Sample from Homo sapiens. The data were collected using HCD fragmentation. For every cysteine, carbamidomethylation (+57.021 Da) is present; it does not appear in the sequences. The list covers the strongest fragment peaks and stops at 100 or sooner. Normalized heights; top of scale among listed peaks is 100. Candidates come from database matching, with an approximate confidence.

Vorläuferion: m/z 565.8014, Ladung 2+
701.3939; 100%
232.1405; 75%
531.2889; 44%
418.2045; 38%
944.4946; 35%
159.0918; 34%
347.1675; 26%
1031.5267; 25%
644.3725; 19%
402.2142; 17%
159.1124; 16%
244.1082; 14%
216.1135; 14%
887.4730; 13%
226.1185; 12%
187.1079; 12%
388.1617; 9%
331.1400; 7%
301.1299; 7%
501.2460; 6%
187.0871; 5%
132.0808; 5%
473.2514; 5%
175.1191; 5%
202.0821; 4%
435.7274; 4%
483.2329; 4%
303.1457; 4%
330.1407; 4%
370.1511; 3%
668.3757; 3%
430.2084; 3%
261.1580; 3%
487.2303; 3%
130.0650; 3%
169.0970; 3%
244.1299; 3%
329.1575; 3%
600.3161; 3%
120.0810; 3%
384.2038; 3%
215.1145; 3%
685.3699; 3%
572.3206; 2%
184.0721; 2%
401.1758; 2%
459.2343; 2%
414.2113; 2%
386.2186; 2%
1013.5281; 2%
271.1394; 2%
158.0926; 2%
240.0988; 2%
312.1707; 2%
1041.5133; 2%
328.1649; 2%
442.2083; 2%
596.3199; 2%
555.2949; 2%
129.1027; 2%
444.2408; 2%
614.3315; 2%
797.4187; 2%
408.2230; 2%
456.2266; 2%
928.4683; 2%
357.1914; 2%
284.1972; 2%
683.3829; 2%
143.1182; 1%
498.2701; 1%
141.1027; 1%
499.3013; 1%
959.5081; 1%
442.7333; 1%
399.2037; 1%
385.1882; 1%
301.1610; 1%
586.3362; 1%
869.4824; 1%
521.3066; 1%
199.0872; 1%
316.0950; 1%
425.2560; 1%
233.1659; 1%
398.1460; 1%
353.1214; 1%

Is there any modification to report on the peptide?
Yes, modified as follows: deamidation on N9.

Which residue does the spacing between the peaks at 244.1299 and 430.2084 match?
The match is tryptophan (W): gap 186.0785, residue mass 186.0793.

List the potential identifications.
VSGWGLLAN(+0.98)GR
Assignment confidence: 99%
Alternative assignments: none

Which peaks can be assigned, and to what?
158.0926 y1-17, 159.0918 Imm-W, 159.1124 a2, 169.0970 b2-18, 175.1191 y1, 187.1079 b2, 215.1145 y2-17, 216.1135 internal-GW-28, 226.1185 b3-18, 232.1405 y2, 244.1082 internal-GW, 244.1299 b3, 284.1972 internal-GLL, 301.1299 internal-GWG, 329.1575 y3-18, 330.1407 y3-17, 331.1400 internal-SGW, 347.1675 y3, 357.1914 internal-WGL, 388.1617 internal-SGWG, 401.1758 y4-17, 402.2142 a4, 414.2113 internal-GWGL, 418.2045 y4, 430.2084 b4, 435.7274 y8-17(2+), 444.2408 y8(2+), 459.2343 a5, 487.2303 b5, 531.2889 y5, 572.3206 a6, 600.3161 b6, 644.3725 y6, 701.3939 y7, 887.4730 y8, 944.4946 y9, 1031.5267 y10

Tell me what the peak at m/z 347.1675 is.
The m/z 347.1675 peak is y3, meaning the last 3 residues (NGR), charge 1+.

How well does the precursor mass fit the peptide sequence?
A theoretical m/z of 565.8013 puts the error at +0.2 ppm.

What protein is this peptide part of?
Kallikrein-4 (KLK4, Q9Y5K2), residues 150 to 160.

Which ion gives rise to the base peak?
The ion observed at m/z 701.3939 is y7. It represents the last 7 residues (GLLANGR), charge 1+.